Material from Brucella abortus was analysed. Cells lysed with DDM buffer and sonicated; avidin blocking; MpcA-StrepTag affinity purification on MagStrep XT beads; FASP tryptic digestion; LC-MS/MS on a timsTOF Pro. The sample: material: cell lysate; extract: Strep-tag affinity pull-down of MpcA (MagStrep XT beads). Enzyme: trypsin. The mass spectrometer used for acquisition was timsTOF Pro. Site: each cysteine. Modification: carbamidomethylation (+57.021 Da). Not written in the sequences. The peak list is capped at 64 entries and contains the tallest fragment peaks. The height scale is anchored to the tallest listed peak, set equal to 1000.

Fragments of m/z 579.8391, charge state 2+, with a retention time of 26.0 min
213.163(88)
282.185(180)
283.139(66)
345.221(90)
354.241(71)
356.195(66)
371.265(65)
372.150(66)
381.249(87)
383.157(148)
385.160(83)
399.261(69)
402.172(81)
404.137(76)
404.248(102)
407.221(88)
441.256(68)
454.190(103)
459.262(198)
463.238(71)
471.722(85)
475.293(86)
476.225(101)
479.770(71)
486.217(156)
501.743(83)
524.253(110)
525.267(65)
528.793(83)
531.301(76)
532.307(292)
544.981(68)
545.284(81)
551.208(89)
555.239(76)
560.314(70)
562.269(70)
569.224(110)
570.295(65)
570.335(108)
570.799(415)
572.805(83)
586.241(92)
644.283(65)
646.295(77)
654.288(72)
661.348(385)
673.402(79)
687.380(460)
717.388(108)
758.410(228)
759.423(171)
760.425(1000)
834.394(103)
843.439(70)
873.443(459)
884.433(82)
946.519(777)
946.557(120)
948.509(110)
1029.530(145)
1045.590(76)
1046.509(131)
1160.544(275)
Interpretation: LVSVVEGASVAK, probability 0.99
Chemical formula: C51H91N13O17
Error: -1.7 ppm
Matched intensity: 34%
Bond coverage: 7 of 11
Protein: Biotin carboxylase (BruAb1_0018, Q57FZ4)
Order not fixed by the main ion series: S3-V4, S9-K12
Ion assignments:
y4	404.25
y5	475.29
y6	532.31
y7	661.35
y8	760.43
y10	946.52
y11	1045.59
b2	213.16
b4	399.26
b3-H2O	282.19
b4-H2O	381.25
a4	371.27